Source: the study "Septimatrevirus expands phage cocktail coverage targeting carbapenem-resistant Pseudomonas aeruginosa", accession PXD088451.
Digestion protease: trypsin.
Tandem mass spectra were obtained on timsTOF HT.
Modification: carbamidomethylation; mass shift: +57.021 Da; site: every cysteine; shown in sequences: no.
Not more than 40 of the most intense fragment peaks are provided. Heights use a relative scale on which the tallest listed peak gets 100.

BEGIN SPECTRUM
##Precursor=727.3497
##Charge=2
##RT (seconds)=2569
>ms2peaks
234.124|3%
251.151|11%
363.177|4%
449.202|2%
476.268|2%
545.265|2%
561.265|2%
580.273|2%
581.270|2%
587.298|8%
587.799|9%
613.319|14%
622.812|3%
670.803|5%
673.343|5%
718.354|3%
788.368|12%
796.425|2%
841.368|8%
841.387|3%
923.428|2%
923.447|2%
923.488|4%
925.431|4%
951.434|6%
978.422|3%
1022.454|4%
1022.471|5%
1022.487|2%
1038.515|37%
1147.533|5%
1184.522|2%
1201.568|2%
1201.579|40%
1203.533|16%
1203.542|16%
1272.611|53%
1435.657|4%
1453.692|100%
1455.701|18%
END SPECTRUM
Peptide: LHPQHPNVDYAY
Posterior probability: 99%
Chemical formula: C67H92N18O19
Intensity explained: 72%
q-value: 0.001
Neutral mass: 1452.685 Da
Termini: one end was not made by the enzyme
Annotated peaks: {"251.151": "b2", "363.177": "int HPQ", "449.202": "int VDYA", "476.268": "b4", "613.319": "b5", "670.803": "y11^2+", "673.343": "int PQHPNV", "718.354": "parent-18^2+", "841.368": "y7", "923.488": "b8", "978.422": "y8", "1038.515": "b9", "1201.579": "b10", "1203.542": "y10", "1272.611": "b11", "1453.692": "parent"}